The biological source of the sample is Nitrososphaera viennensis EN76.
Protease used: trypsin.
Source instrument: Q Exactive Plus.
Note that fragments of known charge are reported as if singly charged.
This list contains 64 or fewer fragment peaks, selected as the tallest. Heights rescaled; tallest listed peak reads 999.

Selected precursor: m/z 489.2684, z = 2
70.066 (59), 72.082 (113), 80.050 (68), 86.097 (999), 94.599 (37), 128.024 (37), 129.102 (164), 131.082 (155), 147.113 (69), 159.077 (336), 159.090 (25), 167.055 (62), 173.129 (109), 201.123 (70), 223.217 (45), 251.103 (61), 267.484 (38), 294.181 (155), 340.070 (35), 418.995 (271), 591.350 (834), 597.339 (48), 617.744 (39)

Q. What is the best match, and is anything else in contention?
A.
1) ASLDPSLFK [0.99]

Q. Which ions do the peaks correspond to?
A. P immonium (70.066) | L/I immonium (86.097) | y1-H2O (129.102) | a2 (131.082) | y1 (147.113) | b2 (159.077) | internal-SL-CO (173.129) | internal-SL (201.123) | y2 (294.181) | y5 (591.350)

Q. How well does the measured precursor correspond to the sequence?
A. A theoretical m/z of 489.2687 puts the error at -0.7 ppm.

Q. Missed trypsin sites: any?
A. None were missed.